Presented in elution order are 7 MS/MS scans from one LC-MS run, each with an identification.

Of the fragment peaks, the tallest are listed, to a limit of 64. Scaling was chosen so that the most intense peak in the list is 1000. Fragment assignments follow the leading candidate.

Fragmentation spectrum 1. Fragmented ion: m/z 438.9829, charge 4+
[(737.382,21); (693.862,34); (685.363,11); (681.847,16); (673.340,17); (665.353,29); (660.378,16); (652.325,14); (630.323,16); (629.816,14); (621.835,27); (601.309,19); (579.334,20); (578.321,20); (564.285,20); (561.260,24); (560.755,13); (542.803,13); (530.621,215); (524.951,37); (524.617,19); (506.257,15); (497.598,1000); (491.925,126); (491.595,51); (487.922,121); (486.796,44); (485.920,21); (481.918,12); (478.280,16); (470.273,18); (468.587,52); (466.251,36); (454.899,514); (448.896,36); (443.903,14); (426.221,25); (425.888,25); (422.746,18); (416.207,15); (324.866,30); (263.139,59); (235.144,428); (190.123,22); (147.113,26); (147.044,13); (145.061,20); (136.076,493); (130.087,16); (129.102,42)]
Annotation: y1+ +K at 147.113; y6+ at 660.378; y8++ +RR at 486.796; y8+++ at 324.866; y13+++ at 468.587; y14+++ +S at 497.598; y15+++ +V at 530.621; b2+ +YV at 263.139; y1-H2O+ at 129.102; y1-NH3+ at 130.087; y8-NH3++ at 478.280; y9-NH3++ at 542.803; y10-NH3++ at 578.321; y11-NH3++ at 621.835; y12-NH3++ at 665.353; y13-NH3++ at 693.862; y14-NH3++ at 737.382; b13-H2O++ at 673.340; a2+ at 235.144; int. SG at 145.061; Imm-Y at 136.076
Top hit: YVSGSSAERRAAQSRK
P(correct): 0.90
Source protein: Rhomboid domain-containing protein 2 (RHBDD2, Q6NTF9)

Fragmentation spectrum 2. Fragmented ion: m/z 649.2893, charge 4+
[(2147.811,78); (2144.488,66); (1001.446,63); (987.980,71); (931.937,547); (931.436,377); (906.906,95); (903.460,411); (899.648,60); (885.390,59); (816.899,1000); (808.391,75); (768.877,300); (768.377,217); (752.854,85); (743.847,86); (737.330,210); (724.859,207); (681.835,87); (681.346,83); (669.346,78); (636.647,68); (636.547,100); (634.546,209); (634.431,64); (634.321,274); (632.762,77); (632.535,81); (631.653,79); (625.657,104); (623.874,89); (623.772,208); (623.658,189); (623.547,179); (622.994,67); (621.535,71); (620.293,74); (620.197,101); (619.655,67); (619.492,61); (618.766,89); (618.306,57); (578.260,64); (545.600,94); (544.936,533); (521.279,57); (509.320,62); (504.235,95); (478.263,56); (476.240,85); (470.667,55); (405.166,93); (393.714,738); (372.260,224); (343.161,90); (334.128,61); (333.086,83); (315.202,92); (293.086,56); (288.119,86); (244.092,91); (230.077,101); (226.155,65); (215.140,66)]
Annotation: y3+ +PKK at 372.260; y4+ +H at 509.320; y5+ +C(+57.02) at 669.346; y7+ +PH at 903.460; y11++ at 681.346; y12++ +S at 724.859; y13++ +S at 768.377; y14++ +P at 816.899; y14+++ at 544.936; y17++ +GGD at 931.436; y18++ +L at 987.980; b3+ +GDC(+57.02) at 333.086; b6+ +SAE at 620.197; y14-NH3++ at 808.391; int. GGD at 230.077; int. SAE at 288.119; int. LGGD at 343.161; y13++ isotope at 768.877; y17++ isotope at 931.937
Top hit: GDC(+57.02)SAELGGDPSSNSEKPHC(+57.02)HPKK
P(correct): 0.90
Source protein: Zinc finger protein Rlf (RLF, Q13129)

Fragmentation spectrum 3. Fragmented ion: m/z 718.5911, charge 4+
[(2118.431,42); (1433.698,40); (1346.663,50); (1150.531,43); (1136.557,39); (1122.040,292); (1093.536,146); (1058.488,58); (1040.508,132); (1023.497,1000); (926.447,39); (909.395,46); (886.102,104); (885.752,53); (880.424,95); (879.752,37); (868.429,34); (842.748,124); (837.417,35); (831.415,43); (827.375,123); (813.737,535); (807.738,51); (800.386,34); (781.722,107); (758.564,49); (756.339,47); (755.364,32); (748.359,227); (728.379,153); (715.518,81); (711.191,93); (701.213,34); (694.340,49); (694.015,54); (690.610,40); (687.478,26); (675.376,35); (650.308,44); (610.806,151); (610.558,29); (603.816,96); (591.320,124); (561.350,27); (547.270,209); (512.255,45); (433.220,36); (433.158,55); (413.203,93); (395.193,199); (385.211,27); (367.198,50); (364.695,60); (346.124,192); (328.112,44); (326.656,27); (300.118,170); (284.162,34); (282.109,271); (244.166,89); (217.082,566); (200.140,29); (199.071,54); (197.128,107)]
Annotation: y5+ at 591.320; y6+ +H at 728.379; y6++ at 364.695; y7++ +H at 433.220; y9+ +PM at 1093.536; y9++ at 547.270; y10++ +L at 603.816; y18++ at 1040.508; y18+++ at 694.015; y19++ +Y at 1122.040; y19+++ at 748.359; y21+++ +PV at 813.737; y22+++ +S at 842.748; y23+++ +E at 885.752; b2+ +SE at 217.082; b3+ +E at 346.124; b4+ +S at 433.158; b2-H2O+ at 199.071; b3-H2O+ at 328.112; int. PV at 197.128; int. SPV at 284.162; int. ESPV at 413.203
Top hit: SEESPVYSNSSVRNELPMHHNSSRK
P(correct): 0.90
Source protein: Centromere protein C (CENPC, Q03188)

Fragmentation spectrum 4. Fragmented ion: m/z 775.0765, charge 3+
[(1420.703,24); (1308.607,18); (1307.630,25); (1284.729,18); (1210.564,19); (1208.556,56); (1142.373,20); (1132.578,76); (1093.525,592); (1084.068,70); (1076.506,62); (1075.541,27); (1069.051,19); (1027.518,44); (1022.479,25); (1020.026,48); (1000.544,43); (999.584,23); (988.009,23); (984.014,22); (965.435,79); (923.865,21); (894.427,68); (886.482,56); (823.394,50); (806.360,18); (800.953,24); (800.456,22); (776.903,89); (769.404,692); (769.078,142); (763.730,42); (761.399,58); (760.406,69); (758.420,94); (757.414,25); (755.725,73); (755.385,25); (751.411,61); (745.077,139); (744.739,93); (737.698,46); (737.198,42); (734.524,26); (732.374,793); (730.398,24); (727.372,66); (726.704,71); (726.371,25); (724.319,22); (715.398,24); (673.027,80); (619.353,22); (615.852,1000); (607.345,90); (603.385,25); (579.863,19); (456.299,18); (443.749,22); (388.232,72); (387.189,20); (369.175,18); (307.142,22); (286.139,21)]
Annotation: y2+ +C(+57.02)K at 307.142; y5+ +C(+57.02)TR at 724.319; y6+ +V at 823.394; y7+ +A at 894.427; y8+ +Q at 1022.479; y9+ +A at 1093.525; y10+ +D at 1208.556; y11+ +V at 1307.630; y12+ +I at 1420.703; y16++ at 984.014; y17++ +S at 1027.518; y18++ +L at 1084.068; b4+ at 456.299; b5+ +Y at 619.353; b6++ +R at 388.232; b10++ at 615.852; b12++ +AQ at 715.398; b14++ +AV at 800.456; y6-NH3+ at 806.360; y9-NH3+ at 1076.506; y18-NH3++ at 1075.541; b6-NH3+ at 758.420; b7-NH3+ at 886.482; b7-NH3++ at 443.749; b8-NH3+ at 999.584; b10-NH3++ at 607.345; b11-NH3+ at 1284.729; b17-NH3++ at 1000.544; precursor-H2O+++ at 769.078; precursor-NH3+++ at 769.404; int. VDA at 286.139; b14++ isotope at 800.953
Top hit: RLSVYRQIVDAQAVC(+57.02)TRC(+57.02)K
P(correct): 0.99
Source protein: Protein PML (PML, P29590)

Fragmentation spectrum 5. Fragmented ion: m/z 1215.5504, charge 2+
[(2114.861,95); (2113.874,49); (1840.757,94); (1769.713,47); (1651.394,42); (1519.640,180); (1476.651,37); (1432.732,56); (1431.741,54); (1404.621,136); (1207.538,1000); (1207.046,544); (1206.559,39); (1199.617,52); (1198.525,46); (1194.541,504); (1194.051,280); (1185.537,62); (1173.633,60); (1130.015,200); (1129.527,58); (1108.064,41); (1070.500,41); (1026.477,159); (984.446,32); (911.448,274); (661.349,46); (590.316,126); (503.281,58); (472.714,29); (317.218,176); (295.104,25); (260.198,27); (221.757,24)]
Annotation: y2+ +LK at 260.198; y3+ +G at 317.218; y5+ +GE at 503.281; y6+ +S at 590.316; y7+ +A at 661.349; y9+ +SY at 911.448; y10+ +D at 1026.477; y22++ at 1129.527; b13+ at 1404.621; b14+ +D at 1519.640; b16+ +SY at 1769.713; b17+ +A at 1840.757; b20+ +SGE at 2113.874; precursor-H2O++ at 1206.559; precursor-NH3++ at 1207.046; precursor-NH3++ isotope at 1207.538; b20+ isotope at 2114.861
Top hit: (+43.01)-ESGNGTLSRAC(+57.02)LDDSYASGEGLK
P(correct): 0.90
Source protein: IQ motif and SEC7 domain-containing protein 1 (IQSEC1, Q6DN90)

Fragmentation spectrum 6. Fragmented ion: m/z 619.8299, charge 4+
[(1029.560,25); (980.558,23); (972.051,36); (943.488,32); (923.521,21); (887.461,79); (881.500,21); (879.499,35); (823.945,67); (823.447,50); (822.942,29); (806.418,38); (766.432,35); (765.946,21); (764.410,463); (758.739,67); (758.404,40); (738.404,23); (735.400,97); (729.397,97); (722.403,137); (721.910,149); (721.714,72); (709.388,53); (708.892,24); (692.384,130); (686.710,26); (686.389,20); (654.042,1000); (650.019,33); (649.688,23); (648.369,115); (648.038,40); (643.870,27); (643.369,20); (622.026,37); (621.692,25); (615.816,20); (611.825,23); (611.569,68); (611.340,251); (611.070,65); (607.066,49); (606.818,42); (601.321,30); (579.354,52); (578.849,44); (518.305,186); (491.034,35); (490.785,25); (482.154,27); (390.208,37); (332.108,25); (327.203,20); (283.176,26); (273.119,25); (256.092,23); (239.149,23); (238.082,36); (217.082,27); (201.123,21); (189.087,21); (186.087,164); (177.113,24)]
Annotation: y4+ at 518.305; y16+++ at 621.692; y17++ +P at 980.558; y17+++ at 654.042; y18+++ +D at 692.384; y19+++ +E at 735.400; y20+++ +S at 764.410; b2+ +GQ at 186.087; b3+ +S at 273.119; y12-NH3++ at 738.404; y16-NH3++ at 923.521; y17-NH3++ at 972.051; y18-NH3++ at 1029.560; b3-NH3+ at 256.092; int. SE-CO at 189.087; int. SL at 201.123; int. SE at 217.082; int. SED at 332.108; y16+++ isotope at 622.026
Top hit: GQSEDPGSLLSLFRRLSDQRSK
P(correct): 0.90
Source protein: Amino acid transporter heavy chain SLC3A2 (SLC3A2, P08195)

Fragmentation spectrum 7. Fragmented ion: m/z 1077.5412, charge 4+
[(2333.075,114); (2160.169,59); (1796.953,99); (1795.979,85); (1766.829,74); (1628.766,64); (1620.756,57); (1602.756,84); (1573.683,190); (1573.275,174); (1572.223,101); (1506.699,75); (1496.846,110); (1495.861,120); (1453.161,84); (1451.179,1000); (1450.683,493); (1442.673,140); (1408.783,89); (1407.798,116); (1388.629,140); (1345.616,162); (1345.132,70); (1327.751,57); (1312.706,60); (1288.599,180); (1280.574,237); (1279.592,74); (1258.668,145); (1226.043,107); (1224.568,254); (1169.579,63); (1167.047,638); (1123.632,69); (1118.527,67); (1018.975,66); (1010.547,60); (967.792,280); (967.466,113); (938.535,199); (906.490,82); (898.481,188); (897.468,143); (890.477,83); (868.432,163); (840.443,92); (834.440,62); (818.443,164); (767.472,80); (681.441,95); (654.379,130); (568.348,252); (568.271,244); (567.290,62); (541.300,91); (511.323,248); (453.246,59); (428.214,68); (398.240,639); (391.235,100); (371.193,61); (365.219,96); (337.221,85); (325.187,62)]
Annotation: y4+ at 568.271; y10+ at 1388.629; y12+ +TI at 1602.756; y16++ at 1018.975; y18++ +AQ at 1118.527; y19+ +P at 2333.075; y19++ at 1167.047; y20++ +D at 1224.568; y21++ +Q at 1288.599; y22++ +I at 1345.132; y24++ +PN at 1450.683; y24+++ at 967.466; y26++ +NE at 1572.223; y27++ +L at 1628.766; b3+ +(+43.01)-QIL at 398.240; b4+ +L at 511.323; b5+ +G at 568.348; b6+ +I at 681.441; b8+ +QE at 938.535; b12+ at 1407.798; y21-H2O++ at 1279.592; y25-NH3++ at 1506.699; int. PNI at 325.187; int. IQE at 371.193; int. GIQE at 428.214; int. PNIQ at 453.246; y24++ isotope at 1451.179
Top hit: (+43.01)-QILLGIQELLNEPNIQDPAQAEAYTIYC(+57.02)QNRVEYEK
P(correct): 0.90
Source protein: SUMO-conjugating enzyme UBC9 (UBE2I, P63279)

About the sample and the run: The biological material was derived from Homo sapiens. Recorded for this sample: strain: U2OS; treatment: untreated; time: 0 h; extract: His10-SUMO-2 conjugate purification (denaturing). Protease used: trypsin. Note that fragmentation was by HCD.